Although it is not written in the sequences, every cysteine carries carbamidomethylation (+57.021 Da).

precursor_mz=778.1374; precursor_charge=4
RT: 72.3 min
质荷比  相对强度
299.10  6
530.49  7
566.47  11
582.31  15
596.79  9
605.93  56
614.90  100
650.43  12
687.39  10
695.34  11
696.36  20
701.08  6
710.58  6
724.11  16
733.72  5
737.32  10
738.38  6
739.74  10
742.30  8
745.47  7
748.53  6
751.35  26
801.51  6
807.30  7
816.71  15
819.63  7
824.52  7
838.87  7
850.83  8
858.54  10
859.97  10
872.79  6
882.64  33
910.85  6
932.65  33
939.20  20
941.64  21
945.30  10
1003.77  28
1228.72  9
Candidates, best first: {"FSPIEEAKDVESDLASYPPPTVSSSLTSR": "very likely, 90%"}
Modified residues: none; Molecular formula: C136H213N33O50; Calculated mass: 3108.5139 Da; Bond coverage: 6 of 28; Measured neutral mass: 3108.520 Da
Annotated peaks:
566.47  y_11^2+
614.90  y_12^2+
650.43  y_6
696.36  y_13^2+
737.32  y_7
738.38  y_7 M+1
739.74  y_14^2+
816.71  b_15^2+
859.97  b_16^2+
932.65  b_17-H2O^2+ or y_18^2+
941.64  b_17^2+
1228.72  y_12

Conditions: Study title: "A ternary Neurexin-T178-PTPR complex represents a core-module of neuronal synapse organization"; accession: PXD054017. The study's record names Mus musculus and Rattus norvegicus. The proteins had been digested by trypsin. Fragment ions were generated by CID. MS2 resolution: low (0.5 m/z tolerance).